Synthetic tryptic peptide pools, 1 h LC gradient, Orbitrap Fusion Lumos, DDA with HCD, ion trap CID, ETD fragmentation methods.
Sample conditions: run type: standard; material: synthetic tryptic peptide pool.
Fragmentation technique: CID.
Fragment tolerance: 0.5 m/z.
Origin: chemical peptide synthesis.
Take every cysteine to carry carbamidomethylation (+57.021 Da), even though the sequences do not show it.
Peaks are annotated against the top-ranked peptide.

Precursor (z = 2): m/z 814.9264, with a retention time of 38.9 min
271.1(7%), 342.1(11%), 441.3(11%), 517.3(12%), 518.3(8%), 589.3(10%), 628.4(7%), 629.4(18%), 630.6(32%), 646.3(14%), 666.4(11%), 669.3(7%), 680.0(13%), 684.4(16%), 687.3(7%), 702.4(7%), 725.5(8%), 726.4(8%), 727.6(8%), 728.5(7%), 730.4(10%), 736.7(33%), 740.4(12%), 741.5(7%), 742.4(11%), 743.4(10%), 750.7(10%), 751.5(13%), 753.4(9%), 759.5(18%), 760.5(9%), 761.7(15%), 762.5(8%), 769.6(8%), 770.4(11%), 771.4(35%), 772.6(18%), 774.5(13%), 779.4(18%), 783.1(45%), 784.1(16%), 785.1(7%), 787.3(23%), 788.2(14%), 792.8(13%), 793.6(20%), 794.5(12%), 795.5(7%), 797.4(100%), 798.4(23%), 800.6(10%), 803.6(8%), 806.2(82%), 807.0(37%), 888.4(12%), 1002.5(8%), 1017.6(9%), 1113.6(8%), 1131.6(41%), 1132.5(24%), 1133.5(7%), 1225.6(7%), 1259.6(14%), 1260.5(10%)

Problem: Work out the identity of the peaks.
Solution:
* 517.3 = y4
* 646.3 = y5
* 759.5 = y6
* 888.4 = y7
* 1017.6 = y8
* 1131.6 = y9
* 1259.6 = y10
* 630.6 = y10 2+
* 680.0 = y11 2+
* 736.7 = y12 2+
* 271.1 = b2
* 1225.6 = b10
* 628.4 = y5-H2O
* 629.4 = y5-NH3
* 1113.6 = y9-H2O
* 342.1 = a3
* 806.2 = precursor-H2O 2+
* 760.5 = y6 isotope
* 1132.5 = y9 isotope
* 1260.5 = y10 isotope

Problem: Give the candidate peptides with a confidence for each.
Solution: (+42.01)-DLVKNEELEIQEK
Estimated probability: 85%

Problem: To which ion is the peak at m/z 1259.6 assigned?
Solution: At m/z 1259.6: y10, corresponding to the last 10 residues (KNEELEIQEK), charge 1+.

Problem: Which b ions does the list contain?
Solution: b2 and b10.

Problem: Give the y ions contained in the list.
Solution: y4, y5, y6, y7, y8, y9, y10, y11 and y12.